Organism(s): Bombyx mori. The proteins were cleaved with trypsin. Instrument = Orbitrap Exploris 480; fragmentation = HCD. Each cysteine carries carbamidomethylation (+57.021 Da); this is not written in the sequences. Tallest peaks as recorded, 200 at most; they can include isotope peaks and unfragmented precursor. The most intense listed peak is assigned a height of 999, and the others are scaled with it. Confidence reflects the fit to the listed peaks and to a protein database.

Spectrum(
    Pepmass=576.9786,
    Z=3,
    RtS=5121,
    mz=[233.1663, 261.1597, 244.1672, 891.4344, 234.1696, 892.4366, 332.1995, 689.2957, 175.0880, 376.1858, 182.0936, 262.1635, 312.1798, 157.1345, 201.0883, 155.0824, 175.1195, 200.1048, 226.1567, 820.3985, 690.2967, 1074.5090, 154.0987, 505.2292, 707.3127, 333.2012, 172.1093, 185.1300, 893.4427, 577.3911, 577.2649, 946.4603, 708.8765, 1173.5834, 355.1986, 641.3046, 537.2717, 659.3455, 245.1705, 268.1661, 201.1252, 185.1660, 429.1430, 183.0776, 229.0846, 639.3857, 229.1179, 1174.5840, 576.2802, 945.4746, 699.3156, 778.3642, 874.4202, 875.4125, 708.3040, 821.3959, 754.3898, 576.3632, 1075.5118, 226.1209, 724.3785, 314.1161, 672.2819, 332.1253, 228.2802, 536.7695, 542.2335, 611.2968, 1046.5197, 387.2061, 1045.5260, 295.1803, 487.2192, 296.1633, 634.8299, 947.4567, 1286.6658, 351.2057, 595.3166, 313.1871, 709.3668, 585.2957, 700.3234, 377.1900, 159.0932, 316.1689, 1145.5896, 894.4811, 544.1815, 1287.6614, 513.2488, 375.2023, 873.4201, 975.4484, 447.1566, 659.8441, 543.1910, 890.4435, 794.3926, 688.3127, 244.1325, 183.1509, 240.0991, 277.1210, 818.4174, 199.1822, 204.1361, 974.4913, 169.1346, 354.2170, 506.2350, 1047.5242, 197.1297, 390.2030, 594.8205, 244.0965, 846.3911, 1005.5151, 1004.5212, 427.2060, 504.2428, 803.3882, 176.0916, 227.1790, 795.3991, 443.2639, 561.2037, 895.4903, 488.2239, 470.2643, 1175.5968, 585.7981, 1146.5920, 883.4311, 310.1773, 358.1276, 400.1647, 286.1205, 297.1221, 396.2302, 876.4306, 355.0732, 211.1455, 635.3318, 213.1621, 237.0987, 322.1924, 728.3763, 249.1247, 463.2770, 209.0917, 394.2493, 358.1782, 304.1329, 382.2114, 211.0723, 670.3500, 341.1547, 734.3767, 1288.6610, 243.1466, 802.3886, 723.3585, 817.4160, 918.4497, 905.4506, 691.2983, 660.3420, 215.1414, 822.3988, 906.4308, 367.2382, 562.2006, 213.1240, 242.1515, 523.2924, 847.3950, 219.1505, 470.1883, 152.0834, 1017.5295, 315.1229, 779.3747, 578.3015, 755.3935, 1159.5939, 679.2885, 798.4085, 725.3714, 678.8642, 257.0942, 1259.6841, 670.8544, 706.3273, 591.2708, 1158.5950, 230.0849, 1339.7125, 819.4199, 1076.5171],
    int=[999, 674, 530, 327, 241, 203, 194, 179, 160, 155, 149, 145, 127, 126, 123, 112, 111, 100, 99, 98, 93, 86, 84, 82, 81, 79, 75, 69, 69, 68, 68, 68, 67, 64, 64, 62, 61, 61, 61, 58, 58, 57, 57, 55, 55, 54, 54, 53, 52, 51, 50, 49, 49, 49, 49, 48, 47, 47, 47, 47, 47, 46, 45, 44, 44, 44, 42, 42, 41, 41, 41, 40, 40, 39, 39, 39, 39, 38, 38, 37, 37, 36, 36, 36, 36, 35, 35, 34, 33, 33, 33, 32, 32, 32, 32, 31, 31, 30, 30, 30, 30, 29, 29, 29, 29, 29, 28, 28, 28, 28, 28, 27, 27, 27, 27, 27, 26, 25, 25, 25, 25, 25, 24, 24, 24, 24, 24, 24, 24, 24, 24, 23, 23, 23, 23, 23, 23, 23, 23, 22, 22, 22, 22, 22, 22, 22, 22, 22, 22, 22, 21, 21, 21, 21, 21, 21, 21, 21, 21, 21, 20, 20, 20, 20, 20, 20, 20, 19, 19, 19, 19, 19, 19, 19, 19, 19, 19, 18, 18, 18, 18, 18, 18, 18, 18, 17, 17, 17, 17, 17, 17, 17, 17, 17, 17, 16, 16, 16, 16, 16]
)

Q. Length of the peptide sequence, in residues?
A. Residues: 15.

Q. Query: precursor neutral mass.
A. Neutral mass: 1727.914 Da; formula: (m/z − 1.00728) × 3.

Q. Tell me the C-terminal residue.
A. K, that is, lysine.

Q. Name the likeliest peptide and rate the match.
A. QAIVEFMRDPVAQPK
Probability correct: 0.99

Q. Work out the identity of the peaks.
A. 172.1093 is a2, 182.0936 is b2-H2O, 183.0776 is b2-NH3, 200.1048 is b2, 226.1567 is y2-H2O, 244.1672 is y2, 245.1705 is y2 isotope, 295.1803 is b3-H2O, 296.1633 is b3-NH3, 313.1871 is b3, 354.2170 is y3-H2O, 355.1986 is y3-NH3, 394.2493 is b4-H2O, 443.2639 is y4, 523.2924 is b5-H2O, 536.7695 is b9-H2O++, 537.2717 is b9-NH3++, 585.2957 is b10-H2O++, 585.7981 is b10-H2O++ isotope, 594.8205 is y10++, 595.3166 is y10++ isotope, 634.8299 is b11-H2O++, 635.3318 is b11-H2O++ isotope, 639.3857 is y6, 659.3455 is y11++, 659.8441 is y11++ isotope, 660.3420 is y11++ 2nd isotope, 670.3500 is b6-H2O, 708.8765 is y12++, 734.3767 is b13-H2O++, 802.3886 is b7-NH3, 1286.6658 is b11, 1287.6614 is b11 isotope, 1288.6610 is b11 2nd isotope, 1339.7125 is b12-H2O

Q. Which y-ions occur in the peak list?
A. y2, y4, y6, y10, y11 and y12.